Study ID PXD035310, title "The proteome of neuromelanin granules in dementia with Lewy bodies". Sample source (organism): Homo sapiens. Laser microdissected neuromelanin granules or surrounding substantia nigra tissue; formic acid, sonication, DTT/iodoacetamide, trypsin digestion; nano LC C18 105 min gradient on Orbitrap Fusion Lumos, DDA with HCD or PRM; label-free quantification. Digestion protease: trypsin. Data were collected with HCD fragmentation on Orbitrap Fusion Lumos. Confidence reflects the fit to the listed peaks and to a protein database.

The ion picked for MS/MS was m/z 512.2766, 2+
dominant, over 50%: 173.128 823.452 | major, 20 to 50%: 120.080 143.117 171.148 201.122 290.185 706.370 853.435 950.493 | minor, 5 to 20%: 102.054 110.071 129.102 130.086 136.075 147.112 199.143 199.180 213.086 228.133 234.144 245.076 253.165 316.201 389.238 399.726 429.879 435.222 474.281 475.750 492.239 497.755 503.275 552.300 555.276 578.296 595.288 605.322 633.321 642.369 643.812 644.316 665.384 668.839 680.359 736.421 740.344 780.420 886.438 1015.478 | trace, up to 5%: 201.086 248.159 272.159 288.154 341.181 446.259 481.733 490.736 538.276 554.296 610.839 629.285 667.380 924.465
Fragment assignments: 492.24 y4+; 605.32 y5+ +I; 706.37 y6+ +T; 853.44 y7+ +F; 143.12 a1+; 290.19 a2+; 503.28 precursor-H2O++; 102.05 immonium E; 120.08 immonium F
Best hit: (+57.02)-IFTIESTR
How sure: 0.65
Neutral mass: 1022.539 Da